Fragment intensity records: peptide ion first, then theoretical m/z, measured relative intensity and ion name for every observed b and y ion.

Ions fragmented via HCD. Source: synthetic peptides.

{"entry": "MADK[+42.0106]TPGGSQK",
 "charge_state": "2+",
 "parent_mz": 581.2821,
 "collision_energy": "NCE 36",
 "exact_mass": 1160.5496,
 "Mz": [147.113, 203.085, 275.171, 287.153, 318.112, 362.203, 419.225, 476.246, 488.217, 573.299, 589.265, 674.347, 844.452, 959.479, 1030.516],
 "intensity": [40, 120, 30, 10, 50, 50, 50, 90, 30, 999, 20, 270, 60, 110, 70],
 "ion": ["y1", "b2", "y2", "y6²⁺", "b3", "y3", "y4", "y5", "b4", "y6", "b5", "y7", "y8", "y9", "y10"]}

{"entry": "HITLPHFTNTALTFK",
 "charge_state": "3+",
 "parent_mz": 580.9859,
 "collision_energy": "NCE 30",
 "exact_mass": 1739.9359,
 "Mz": [147.113, 251.150, 281.671, 294.181, 350.200, 352.198, 395.229, 423.735, 465.282, 474.259, 508.313, 531.280, 562.335, 579.350, 581.804, 590.311, 617.322, 638.838, 673.864, 680.398, 695.380, 699.394, 724.388, 745.904, 794.441, 797.922, 802.446, 846.462, 895.488, 1042.557, 1162.600, 1179.616, 1233.637, 1276.668],
 "intensity": [270, 579, 30, 290, 999, 50, 230, 190, 320, 110, 80, 80, 310, 90, 210, 190, 340, 859, 150, 100, 60, 170, 100, 300, 250, 10, 240, 20, 559, 519, 20, 90, 10, 70],
 "ion": ["y1", "b2", "b5²⁺", "y2", "b6²⁺", "b3", "y3", "b7²⁺", "b4", "b8²⁺", "y4", "b9²⁺", "b5", "y5", "b10²⁺", "y10²⁺", "b11²⁺", "y11²⁺", "b12²⁺", "y6", "y12²⁺", "b6", "b13²⁺", "y13²⁺", "y7", "b14²⁺", "y14²⁺", "b7", "y8", "y9", "b10", "y10", "b11", "y11"]}

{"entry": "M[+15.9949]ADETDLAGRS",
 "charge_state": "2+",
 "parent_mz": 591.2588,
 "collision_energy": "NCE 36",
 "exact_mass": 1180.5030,
 "Mz": [219.080, 319.172, 334.107, 390.210, 463.149, 503.294, 618.321, 719.368, 848.411, 963.438, 1034.475],
 "intensity": [390, 200, 190, 380, 70, 679, 460, 609, 679, 999, 340],
 "ion": ["b2", "y3", "b3", "y4", "b4", "y5", "y6", "y7", "y8", "y9", "y10"]}

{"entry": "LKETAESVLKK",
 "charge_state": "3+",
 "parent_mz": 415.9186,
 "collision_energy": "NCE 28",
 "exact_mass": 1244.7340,
 "Mz": [147.113, 194.650, 236.642, 242.186, 244.184, 272.160, 275.208, 287.700, 336.682, 352.221, 371.229, 380.198, 387.740, 388.292, 438.263, 472.277, 487.360, 502.785, 543.314, 550.322, 566.832, 574.392, 672.356, 703.435, 759.388, 774.472, 858.457, 875.520, 971.541, 1004.562],
 "intensity": [300, 40, 20, 519, 100, 40, 400, 300, 90, 70, 80, 40, 110, 839, 200, 120, 380, 470, 290, 20, 869, 999, 140, 350, 160, 250, 100, 140, 10, 80],
 "ion": ["y1", "y3²⁺", "b4²⁺", "b2", "y4²⁺", "b5²⁺", "y2", "y5²⁺", "b6²⁺", "y6²⁺", "b3", "b7²⁺", "y7²⁺", "y3", "y8²⁺", "b4", "y4", "y9²⁺", "b5", "b10²⁺", "y10²⁺", "y5", "b6", "y6", "b7", "y7", "b8", "y8", "b9", "y9"]}

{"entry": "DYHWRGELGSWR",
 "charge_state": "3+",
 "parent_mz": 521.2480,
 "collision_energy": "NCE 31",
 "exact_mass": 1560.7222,
 "Mz": [175.119, 279.098, 361.198, 379.672, 416.156, 448.230, 472.704, 480.754, 505.252, 529.246, 557.757, 573.794, 618.336, 642.323, 723.855, 804.400, 944.401],
 "intensity": [64, 21, 11, 32, 129, 32, 75, 118, 161, 43, 11, 999, 75, 633, 11, 43, 11],
 "ion": ["y1", "b2", "y2", "b5²⁺", "b3", "y3", "b7²⁺", "y8²⁺", "y4", "b8²⁺", "b9²⁺", "y9²⁺", "y5", "y10²⁺", "y11²⁺", "y7", "b7"]}

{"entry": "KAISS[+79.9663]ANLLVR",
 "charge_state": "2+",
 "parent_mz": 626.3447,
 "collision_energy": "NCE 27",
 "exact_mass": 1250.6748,
 "Mz": [175.119, 200.139, 274.187, 313.223, 387.271, 500.355, 526.779, 685.436, 852.434, 865.418, 939.466, 1052.550, 1123.587],
 "intensity": [675, 999, 351, 796, 216, 189, 202, 580, 364, 256, 715, 702, 661],
 "ion": ["y1", "b2", "y2", "b3", "y3", "y4", "y9²⁺", "y6", "y7", "b8", "y8", "y9", "y10"]}

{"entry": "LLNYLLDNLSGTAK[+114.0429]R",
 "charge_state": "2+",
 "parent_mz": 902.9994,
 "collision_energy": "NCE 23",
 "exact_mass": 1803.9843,
 "Mz": [175.119, 227.175, 341.218, 417.257, 488.294, 504.282, 617.366, 646.363, 651.362, 730.450, 732.894, 733.395, 789.915, 845.477, 846.479, 959.520, 960.522, 1072.604, 1075.549, 1159.636, 1188.633, 1301.717, 1464.781, 1578.823, 1630.880],
 "intensity": [280, 100, 210, 140, 190, 480, 470, 579, 80, 220, 130, 929, 649, 310, 589, 130, 619, 330, 949, 130, 999, 400, 100, 70, 110],
 "ion": ["y1", "b2", "b3", "y2", "y3", "b4", "b5", "y5", "y11²⁺", "b6", "y12²⁺", "y6", "y13²⁺", "b7", "y7", "b8", "y8", "b9", "y9", "b10", "y10", "y11", "y12", "y13", "b14"]}

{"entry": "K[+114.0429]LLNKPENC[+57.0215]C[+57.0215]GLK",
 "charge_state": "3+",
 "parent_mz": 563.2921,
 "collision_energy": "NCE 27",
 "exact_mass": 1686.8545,
 "Mz": [147.113, 317.218, 356.229, 469.313, 477.249, 489.213, 553.260, 583.356, 606.314, 610.282, 637.280, 666.824, 686.329, 711.451, 714.840, 723.366, 751.323, 771.382, 880.365, 977.418, 1105.513],
 "intensity": [80, 20, 150, 90, 20, 240, 140, 40, 10, 200, 30, 999, 10, 40, 70, 350, 90, 40, 50, 380, 10],
 "ion": ["y1", "y3", "b2", "b3", "y4", "y8²⁺", "y9²⁺", "b4", "b9²⁺", "y10²⁺", "y5", "y11²⁺", "b10²⁺", "b5", "b11²⁺", "y12²⁺", "y6", "b12²⁺", "y7", "y8", "y9"]}

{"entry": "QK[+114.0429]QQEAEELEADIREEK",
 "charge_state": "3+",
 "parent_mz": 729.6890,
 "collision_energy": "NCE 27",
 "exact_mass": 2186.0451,
 "Mz": [147.113, 203.103, 276.155, 337.695, 371.204, 378.685, 395.209, 405.198, 414.204, 430.727, 478.725, 495.249, 499.262, 543.247, 551.791, 561.299, 599.789, 616.312, 627.321, 664.310, 674.383, 680.833, 716.352, 756.363, 757.342, 780.873, 789.410, 827.401, 844.902, 860.447, 908.932, 956.443, 989.490, 1020.977, 1030.000, 1085.486, 1102.574, 1198.570, 1231.616, 1360.659, 1431.696],
 "intensity": [200, 20, 230, 340, 190, 30, 30, 110, 60, 220, 110, 260, 120, 230, 460, 160, 60, 280, 50, 80, 529, 210, 519, 60, 50, 470, 470, 120, 699, 849, 999, 210, 939, 90, 100, 160, 400, 30, 180, 80, 60],
 "ion": ["y1", "y3²⁺", "y2", "y5²⁺", "b2", "b5²⁺", "y6²⁺", "y3", "b6²⁺", "y7²⁺", "b7²⁺", "y8²⁺", "b3", "b8²⁺", "y9²⁺", "y4", "b9²⁺", "y10²⁺", "b4", "b10²⁺", "y5", "y11²⁺", "y12²⁺", "b5", "b12²⁺", "y13²⁺", "y6", "b6", "y14²⁺", "y7", "y15²⁺", "b7", "y8", "b16²⁺", "y16²⁺", "b8", "y9", "b9", "y10", "y11", "y12"]}

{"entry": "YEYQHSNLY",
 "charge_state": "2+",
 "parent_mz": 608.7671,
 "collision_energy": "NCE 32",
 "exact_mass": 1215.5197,
 "Mz": [182.081, 293.113, 295.165, 456.177, 461.688, 518.230, 584.235, 633.299, 721.294, 761.358, 808.326, 922.369, 924.421, 1035.453, 1053.464],
 "intensity": [999, 989, 270, 50, 190, 60, 80, 340, 200, 70, 190, 659, 390, 360, 160],
 "ion": ["y1", "b2", "y2", "b3", "b7²⁺", "b8²⁺", "b4", "y5", "b5", "y6", "b6", "b7", "y7", "b8", "y8"]}

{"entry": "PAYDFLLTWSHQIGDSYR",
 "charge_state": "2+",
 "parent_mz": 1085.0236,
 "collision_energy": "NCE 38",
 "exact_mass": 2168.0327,
 "Mz": [169.097, 175.119, 332.160, 338.182, 425.214, 447.187, 540.241, 594.256, 597.263, 624.791, 675.315, 707.340, 710.347, 731.857, 820.424, 838.405, 861.934, 921.472, 975.464, 1062.496, 1248.576, 1349.623, 1462.707, 1575.791, 1722.860],
 "intensity": [619, 200, 270, 70, 849, 999, 70, 380, 250, 20, 30, 180, 230, 20, 70, 190, 20, 10, 320, 500, 430, 549, 320, 110, 20],
 "ion": ["b2", "y1", "b3", "y2", "y3", "b4", "y4", "b5", "y5", "y10²⁺", "y11²⁺", "b6", "y6", "y12²⁺", "b7", "y7", "y14²⁺", "b8", "y8", "y9", "y10", "y11", "y12", "y13", "y14"]}

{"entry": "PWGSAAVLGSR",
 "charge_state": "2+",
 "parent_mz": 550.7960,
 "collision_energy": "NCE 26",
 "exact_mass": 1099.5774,
 "Mz": [284.139, 319.172, 341.161, 428.193, 432.257, 499.230, 502.270, 531.325, 570.267, 602.362, 669.336, 673.399, 760.431, 782.420, 817.453, 1003.532],
 "intensity": [410, 50, 80, 50, 90, 30, 90, 70, 30, 120, 20, 100, 120, 10, 999, 340],
 "ion": ["b2", "y3", "b3", "b4", "y4", "b5", "y10²⁺", "y5", "b6", "y6", "b7", "y7", "y8", "b8", "y9", "y10"]}

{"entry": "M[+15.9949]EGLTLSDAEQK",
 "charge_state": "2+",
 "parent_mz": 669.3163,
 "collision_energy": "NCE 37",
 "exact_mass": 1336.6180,
 "Mz": [147.113, 275.171, 277.085, 334.107, 404.214, 447.191, 475.251, 548.238, 590.278, 677.310, 790.394, 891.442, 1004.526, 1061.547, 1190.590],
 "intensity": [120, 340, 999, 829, 130, 60, 400, 30, 180, 460, 250, 330, 60, 140, 20],
 "ion": ["y1", "y2", "b2", "b3", "y3", "b4", "y4", "b5", "y5", "y6", "y7", "y8", "y9", "y10", "y11"]}

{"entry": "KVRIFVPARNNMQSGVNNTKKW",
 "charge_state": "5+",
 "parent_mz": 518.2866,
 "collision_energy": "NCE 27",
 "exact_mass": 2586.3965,
 "Mz": [205.097, 322.716, 333.192, 372.250, 461.287, 473.759, 476.275, 517.275, 518.961, 581.304, 615.644, 644.424, 648.388, 676.378, 713.909, 743.493, 790.421, 849.965],
 "intensity": [233, 67, 33, 233, 33, 67, 33, 200, 999, 67, 766, 33, 67, 67, 67, 67, 33, 33],
 "ion": ["y1", "b5²⁺", "y2", "b6²⁺", "y3", "y8²⁺", "b12³⁺", "y9²⁺", "b13³⁺", "y10²⁺", "y16³⁺", "b5", "b11²⁺", "y5", "b12²⁺", "b6", "y6", "b15²⁺"]}